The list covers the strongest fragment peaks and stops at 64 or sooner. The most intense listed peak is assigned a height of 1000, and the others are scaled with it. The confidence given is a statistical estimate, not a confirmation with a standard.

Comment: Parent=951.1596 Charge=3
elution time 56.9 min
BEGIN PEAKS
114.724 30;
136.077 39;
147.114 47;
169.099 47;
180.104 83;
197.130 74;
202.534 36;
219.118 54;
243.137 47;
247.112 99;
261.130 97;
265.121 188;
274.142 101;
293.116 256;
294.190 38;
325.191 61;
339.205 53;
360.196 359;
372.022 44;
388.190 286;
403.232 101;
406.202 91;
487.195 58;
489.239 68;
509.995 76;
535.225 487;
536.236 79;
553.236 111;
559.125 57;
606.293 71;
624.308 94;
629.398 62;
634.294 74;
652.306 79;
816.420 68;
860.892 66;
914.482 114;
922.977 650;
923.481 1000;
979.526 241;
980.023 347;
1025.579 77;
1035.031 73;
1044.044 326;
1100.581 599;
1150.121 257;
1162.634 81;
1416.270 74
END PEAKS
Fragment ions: 147.114 y1, 403.232 y4, 629.398 y6, 1025.579 y10, 1162.634 y11, 922.977 y17++, 979.526 y18++, 1044.044 y19++, 1100.581 y20++, 1150.121 y21++, 293.116 b2, 406.202 b3, 553.236 b4, 652.306 b5, 1035.031 y19-H2O++, 388.190 b3-H2O, 489.239 b4-CH4SO, 535.225 b4-H2O, 634.294 b5-H2O, 265.121 a2, 624.308 a5, 197.130 int(PV), 219.118 int(M(+15.99)V-CO), 243.137 int(IE), 247.112 int(M(+15.99)V), 261.130 int(LM(+15.99)), 325.191 int(PVQ), 360.196 int(LM(+15.99)V), 487.195 int(QGWD), 136.077 immonium Y, 923.481 y17++ isotope, 980.023 y18++ isotope
Top hit: EYLM(+15.99)VIEIPVQGWDHGTTHLINAAK
Est. probability: 0.99
PTMs: oxidation on M4; Molecular formula: C129H199N33O38S; Precursor mass error: +6.8 ppm; Bonds covered: 12 of 24; Protein match: Tumor necrosis factor alpha-induced protein 3 (TNFAIP3, P21580); Residues: 305-329; Organism: Homo sapiens; Precursor neutral mass: 2850.457 Da; Order taken from the database: E1-Y2, P9-D14, G16-H19, N22-A24

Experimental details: The sample was obtained from Homo sapiens. Digest: trypsin. Fragmentation = HCD.